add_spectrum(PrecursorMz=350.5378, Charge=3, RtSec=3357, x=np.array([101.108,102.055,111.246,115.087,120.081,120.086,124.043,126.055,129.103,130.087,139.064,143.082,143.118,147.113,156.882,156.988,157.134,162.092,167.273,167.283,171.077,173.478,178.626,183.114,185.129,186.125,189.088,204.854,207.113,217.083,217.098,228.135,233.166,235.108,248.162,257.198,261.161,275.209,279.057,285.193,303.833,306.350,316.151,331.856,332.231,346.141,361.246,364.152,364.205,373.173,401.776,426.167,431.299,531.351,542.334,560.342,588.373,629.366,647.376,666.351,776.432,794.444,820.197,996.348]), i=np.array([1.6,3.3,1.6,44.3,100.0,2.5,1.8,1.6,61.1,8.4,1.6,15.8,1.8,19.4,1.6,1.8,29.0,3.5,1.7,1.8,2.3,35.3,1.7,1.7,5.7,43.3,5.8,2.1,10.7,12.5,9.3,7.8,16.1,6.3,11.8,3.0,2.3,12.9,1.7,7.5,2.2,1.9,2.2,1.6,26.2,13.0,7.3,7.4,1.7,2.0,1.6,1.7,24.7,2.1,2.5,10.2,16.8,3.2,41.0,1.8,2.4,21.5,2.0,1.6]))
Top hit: AAIFSEVGKK
Estimated probability: 0.99
Mods: none; Chemical formula: C48H80N12O14; Theoretical neutral mass: 1048.5917 Da; Precursor mass error: -0.1 ppm; Matched intensity: 82%; Bonds covered: 8 of 9; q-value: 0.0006; Protein: Catalase (katA, Q72WJ8); Protein's organism: Nitratidesulfovibrio vulgaris; Precursor neutral mass: 1048.592 Da; Order taken from the database: none
Identified fragments: 147.11 y1 | 275.21 y2 | 332.23 y3 | 431.30 y4 | 560.34 y5 | 647.38 y6 | 794.44 y7 | 143.08 b2 | 129.10 y1-H2O | 130.09 y1-NH3 | 257.20 y2-H2O | 542.33 y5-H2O | 629.37 y6-H2O | 776.43 y7-H2O | 115.09 a2 | 157.13 internal AI-CO | 185.13 internal AI | 186.13 internal GK | 189.09 internal SE-CO | 207.11 internal FS-CO | 217.08 internal SE | 217.10 internal FS-H2O | 233.17 internal IF-CO | 235.11 internal FS | 261.16 internal IF | 285.19 internal VGK | 316.15 internal SEV | 346.14 internal FSE-H2O | 364.15 internal FSE | 373.17 internal SEVG | 101.11 immonium K | 102.06 immonium E | 120.08 immonium F
Probably mixed in: LGGLLTK [z=2] - 228.14 b3 | 248.16 y2 | 361.25 y3 | 531.35 y5 | 588.37 y6

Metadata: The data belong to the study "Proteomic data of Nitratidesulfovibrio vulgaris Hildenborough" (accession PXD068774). Taxon: Nitratidesulfovibrio vulgaris str. Hildenborough. Experimental condition: strain: Hildenborough DSM 644; material: whole cell pellet; treatment: no sulfamethoxazole; dose: 0 µM; medium: hydrogen, acetate, sulfate; time: day 31, late stationary phase; extract: tryptic digest of crude extract. Digested with trypsin. Recorded with HCD fragmentation (instrument: Orbitrap Fusion).